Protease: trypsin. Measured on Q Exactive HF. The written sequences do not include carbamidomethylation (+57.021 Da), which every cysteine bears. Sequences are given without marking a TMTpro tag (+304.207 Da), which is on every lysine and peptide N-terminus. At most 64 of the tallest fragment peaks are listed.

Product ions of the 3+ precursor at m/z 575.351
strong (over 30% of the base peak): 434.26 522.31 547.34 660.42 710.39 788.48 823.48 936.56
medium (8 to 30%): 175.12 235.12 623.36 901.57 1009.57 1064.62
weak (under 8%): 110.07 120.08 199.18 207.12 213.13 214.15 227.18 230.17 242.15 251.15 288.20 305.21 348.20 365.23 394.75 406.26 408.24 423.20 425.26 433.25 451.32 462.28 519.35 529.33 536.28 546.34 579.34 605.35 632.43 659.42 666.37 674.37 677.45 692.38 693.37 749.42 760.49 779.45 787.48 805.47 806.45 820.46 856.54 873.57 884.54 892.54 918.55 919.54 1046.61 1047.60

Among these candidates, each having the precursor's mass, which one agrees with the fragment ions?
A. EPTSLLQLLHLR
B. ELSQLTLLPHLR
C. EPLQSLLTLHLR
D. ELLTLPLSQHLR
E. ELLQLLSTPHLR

Result: E, ELLQLLSTPHLR. b and y ions matched: 5 for A, 7 for B, 5 for C, 8 for D and 15 for E.

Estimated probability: 99%
Identified fragments: 110.07 imm. H; 175.12 y1; 199.18 int. LL-CO; 207.12 int. PH-CO; 213.13 y3 2+; 214.15 int. LQ-CO; 227.18 int. LL; 235.12 int. PH; 242.15 int. LQ; 251.15 int. HL; 288.20 y2; 305.21 tag ion; 348.20 int. PHL; 406.26 a1; 408.24 y3-NH3; 423.20 int. STPH; 425.26 y3; 434.26 b1; 519.35 a2; 522.31 y4; 529.33 b2-H2O; 547.34 b2; 605.35 y5-H2O; 623.36 y5; 632.43 a3; 660.42 b3; 692.38 y6-H2O; 693.37 y6-NH3; 710.39 y6; 760.49 a4; 788.48 b4; 805.47 y7-H2O; 806.45 y7-NH3; 823.48 y7; 873.57 a5; 884.54 b5-NH3; 901.57 b5; 918.55 y8-H2O; 919.54 y8-NH3; 936.56 y8; 1046.61 y9-H2O; 1047.60 y9-NH3; 1064.62 y9